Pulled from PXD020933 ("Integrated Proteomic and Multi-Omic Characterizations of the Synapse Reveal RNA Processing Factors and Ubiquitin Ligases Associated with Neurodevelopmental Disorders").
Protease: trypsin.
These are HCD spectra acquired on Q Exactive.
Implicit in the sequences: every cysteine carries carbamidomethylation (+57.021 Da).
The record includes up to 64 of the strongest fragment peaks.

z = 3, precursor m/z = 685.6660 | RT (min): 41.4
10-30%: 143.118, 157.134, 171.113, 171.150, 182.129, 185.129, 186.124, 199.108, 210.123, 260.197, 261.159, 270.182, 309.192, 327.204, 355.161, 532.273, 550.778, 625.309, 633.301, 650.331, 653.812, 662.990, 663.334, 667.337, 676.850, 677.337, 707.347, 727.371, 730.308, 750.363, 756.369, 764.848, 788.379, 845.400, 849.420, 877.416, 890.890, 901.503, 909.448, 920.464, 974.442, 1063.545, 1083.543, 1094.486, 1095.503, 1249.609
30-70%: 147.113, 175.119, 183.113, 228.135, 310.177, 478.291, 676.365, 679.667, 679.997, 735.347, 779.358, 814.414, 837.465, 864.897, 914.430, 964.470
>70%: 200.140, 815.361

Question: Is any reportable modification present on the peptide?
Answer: No modifications to list.

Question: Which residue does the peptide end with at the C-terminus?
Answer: K, that is, lysine.

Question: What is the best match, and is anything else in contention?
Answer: QVVVCGYGEVGKGCCAALK (secure, 99%)

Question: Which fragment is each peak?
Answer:
815.361: y15++
200.140: a2+
864.897: y16++
964.470: y9+
679.997: prec-NH3+++
735.347: y14++
147.113: y1+
779.358: y7+
914.430: y17++
228.135: b2+
679.667: prec-H2O+++
310.177: b3-NH3+
974.442: b9-H2O+
1063.545: y10+
625.309: y12++
210.123: b2-H2O+
260.197: y2+
845.400: b8-H2O+
667.337: b13++
1249.609: y12+
157.134: internal-AL-CO
309.192: b3-H2O+
788.379: b7-H2O+
327.204: b3+
186.124: internal-GK
532.273: y10++
185.129: internal-AL

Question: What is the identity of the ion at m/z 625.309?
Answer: Ion: y12++. m/z: 625.309. Corresponds to the last 12 residues (GEVGKGCCAALK), charge 2+.

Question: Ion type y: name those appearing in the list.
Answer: y1, y2, y7, y9, y10, y12, y14, y15, y16 and y17.

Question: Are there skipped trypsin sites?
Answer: n = 1; after K12.

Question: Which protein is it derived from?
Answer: S-adenosylhomocysteine hydrolase-like protein 1 (AHCYL1, O43865, Homo sapiens), residues 313 to 331; number of other genes with the same peptide: 2.